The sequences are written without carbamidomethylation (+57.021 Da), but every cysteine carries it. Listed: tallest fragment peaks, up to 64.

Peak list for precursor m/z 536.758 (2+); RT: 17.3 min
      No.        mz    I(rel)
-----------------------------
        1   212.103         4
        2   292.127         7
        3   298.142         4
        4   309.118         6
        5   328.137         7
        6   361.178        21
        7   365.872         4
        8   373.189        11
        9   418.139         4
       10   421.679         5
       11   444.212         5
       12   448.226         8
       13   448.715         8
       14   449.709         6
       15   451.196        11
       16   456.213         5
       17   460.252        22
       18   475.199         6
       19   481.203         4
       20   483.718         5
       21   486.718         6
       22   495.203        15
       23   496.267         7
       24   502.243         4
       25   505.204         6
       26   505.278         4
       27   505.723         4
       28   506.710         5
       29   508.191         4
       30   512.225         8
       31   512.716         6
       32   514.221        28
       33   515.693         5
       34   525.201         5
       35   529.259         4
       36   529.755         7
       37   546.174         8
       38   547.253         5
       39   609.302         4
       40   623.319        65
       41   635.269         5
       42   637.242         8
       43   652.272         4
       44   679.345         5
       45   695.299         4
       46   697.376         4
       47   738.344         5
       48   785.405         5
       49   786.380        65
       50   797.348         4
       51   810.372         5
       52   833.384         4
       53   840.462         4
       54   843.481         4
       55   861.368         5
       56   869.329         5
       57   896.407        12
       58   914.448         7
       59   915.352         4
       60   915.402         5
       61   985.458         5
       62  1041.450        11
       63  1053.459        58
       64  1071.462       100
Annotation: 361.18 y3 +N[Deamidated]AR | 460.25 y4 +V | 623.32 y5 +Y | 786.38 y6 +Y | 914.45 y7 +Q | 985.46 y8 +A | 695.30 b6-NH3
Call: SAQYYVN[Deamidated]AR
Estimated confidence: strong, 95%
Modifications: deamidation on N7
Formula: C47H69N13O16
Monoisotopic mass: 1071.4985 Da
Intensity explained: 27%
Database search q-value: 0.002
Protein match: Small ribosomal subunit protein uS2 (rpsB, Q57CX7)
Organism: Brucella abortus
Residues the ladder does not order: N7-R9

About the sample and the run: Material from Brucella abortus was analysed. The sample: material: cell lysate; extract: Strep-tag affinity pull-down of MpcA (MagStrep XT beads). The sample was digested using trypsin. The mass spectrometer was timsTOF Pro.